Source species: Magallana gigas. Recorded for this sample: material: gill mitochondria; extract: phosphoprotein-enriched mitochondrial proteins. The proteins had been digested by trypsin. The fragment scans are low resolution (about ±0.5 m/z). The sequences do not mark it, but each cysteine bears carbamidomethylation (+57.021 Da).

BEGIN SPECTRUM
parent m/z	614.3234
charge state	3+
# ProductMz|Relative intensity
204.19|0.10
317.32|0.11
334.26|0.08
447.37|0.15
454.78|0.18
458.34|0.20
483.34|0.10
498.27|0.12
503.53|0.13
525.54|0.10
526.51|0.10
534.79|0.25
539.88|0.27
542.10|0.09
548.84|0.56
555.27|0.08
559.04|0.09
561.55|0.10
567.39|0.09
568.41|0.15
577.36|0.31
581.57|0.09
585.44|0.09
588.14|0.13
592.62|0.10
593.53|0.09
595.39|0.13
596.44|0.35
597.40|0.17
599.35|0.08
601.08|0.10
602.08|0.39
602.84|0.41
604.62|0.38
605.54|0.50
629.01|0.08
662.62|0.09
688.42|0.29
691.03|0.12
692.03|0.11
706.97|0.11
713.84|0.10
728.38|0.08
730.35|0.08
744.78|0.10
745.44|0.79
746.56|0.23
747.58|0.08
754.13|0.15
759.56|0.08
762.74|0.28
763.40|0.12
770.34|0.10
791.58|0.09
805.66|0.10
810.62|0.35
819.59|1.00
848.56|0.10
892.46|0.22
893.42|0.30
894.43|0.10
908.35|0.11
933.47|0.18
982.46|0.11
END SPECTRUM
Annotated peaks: {"b16(2+)": 819.59, "y8": 745.44, "b10(2+)": 548.84, "b12(2+)": 605.54, "b16-18(2+)": 810.62, "b11(2+)": 577.36, "y7": 688.42, "y8 M+1": 746.56, "b9": 933.47, "y9(2+)": 454.78, "b11-18(2+) or b5-17": 568.41, "b4": 498.27, "y9": 908.35, "y3": 317.32, "y10(2+)": 483.34, "y2": 204.19, "b5": 585.44, "b5-18": 567.39, "y8-17": 728.38, "y12(2+)": 555.27, "y13(2+)": 629.01}
Best hit: REIVSFGSGYGGNSLLGK
Match probability: 99%
Modifications: none
Calculated monoisotopic mass: 1839.9479 Da
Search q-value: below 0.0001
Neutral mass: 1839.948 Da
Residues whose order the peaks leave open: R1-V4, G7-S8, N13-L15, G17-K18